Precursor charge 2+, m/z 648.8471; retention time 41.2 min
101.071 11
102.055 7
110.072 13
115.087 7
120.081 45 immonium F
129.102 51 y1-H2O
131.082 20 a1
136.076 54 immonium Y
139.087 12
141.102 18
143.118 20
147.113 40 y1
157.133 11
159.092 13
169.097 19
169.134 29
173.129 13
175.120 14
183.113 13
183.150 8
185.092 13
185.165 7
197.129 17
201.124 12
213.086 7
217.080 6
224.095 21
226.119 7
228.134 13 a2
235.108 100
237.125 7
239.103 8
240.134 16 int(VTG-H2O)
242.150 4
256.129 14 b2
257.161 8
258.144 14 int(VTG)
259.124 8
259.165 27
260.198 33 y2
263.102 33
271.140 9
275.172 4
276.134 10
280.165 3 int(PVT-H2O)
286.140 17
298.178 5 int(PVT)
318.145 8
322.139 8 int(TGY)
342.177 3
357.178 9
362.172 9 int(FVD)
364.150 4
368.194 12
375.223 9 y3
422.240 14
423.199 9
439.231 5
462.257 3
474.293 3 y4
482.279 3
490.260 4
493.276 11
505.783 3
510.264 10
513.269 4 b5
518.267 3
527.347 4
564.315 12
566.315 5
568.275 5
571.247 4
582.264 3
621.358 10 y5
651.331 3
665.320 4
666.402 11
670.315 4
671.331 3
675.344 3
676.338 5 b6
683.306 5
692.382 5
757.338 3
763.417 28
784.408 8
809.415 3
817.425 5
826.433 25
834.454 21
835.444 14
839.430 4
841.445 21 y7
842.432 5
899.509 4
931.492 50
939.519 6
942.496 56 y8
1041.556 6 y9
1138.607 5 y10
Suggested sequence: (+57.02)-TPVTGYFVDLK
Chance of being right: 0.85
PTMs: carbamidomethylation on the N-terminus
Monoisotopic mass: 1295.6762 Da
Bond coverage: 10 of 10
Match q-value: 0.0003
From protein: Myomesin-1 (Myom1, Q62234)
Residues: 1050-1060

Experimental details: Sampled organism(s): Mus musculus. Conditions of this sample: strain: C57BL/6; material: knee joint cartilage; health: osteoarthritis (anterior cruciate ligament transection). Cleavage enzyme: trypsin. The data come from Q Exactive HF.